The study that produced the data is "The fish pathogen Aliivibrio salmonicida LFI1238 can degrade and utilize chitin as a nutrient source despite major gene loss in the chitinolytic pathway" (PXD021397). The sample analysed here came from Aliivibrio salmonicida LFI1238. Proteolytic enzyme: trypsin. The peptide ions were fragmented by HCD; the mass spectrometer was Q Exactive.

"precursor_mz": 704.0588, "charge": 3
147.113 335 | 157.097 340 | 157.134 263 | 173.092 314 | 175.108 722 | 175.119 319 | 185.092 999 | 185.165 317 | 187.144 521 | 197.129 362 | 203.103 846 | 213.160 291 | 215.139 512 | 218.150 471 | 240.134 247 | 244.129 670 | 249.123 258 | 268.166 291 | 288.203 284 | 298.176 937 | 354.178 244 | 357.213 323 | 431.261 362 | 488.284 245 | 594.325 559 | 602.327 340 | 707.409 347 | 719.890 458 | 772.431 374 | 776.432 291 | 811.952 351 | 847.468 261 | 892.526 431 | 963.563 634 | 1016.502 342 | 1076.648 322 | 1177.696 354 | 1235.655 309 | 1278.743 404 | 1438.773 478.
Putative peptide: TTLTAAIC(+57.02)TTLAK(+57.02)IYGGVAK (90%)
Mods: carbamidomethylation on C8 and carbamidomethylation on K13 | Molecular formula: C93H160N24O29S | Calculated monoisotopic mass: 2109.1504 Da | Bonds covered: 15 of 19 | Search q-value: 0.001 | Protein match: Elongation factor Tu (tuf, B6ENS0) | Taxon: Aliivibrio salmonicida | Observed mass: 2109.155 Da | Stretches of unproven order: L3-T4, G16-V18
Annotated peaks:
b2-H2O 185.092
b3-H2O 298.176
b2 203.103
a2 175.108
int(TAA) 244.129
y9 963.563
y6 594.325
int(TL-CO) 187.144
int(TL) 215.139
y13 1438.773
y2 218.150
y13^2+ 719.890
y8 892.526
y12 1278.743
int(TL-H2O) 197.129
y5 431.261
y11 1177.696
y15^2+ 811.952
y7 707.409
b10-H2O 1016.502
int(GV) 157.097
y1 147.113
y4-NH3 357.213
y10 1076.648
int(TA) 173.092
y14^2+ 776.432
y16^2+ 847.468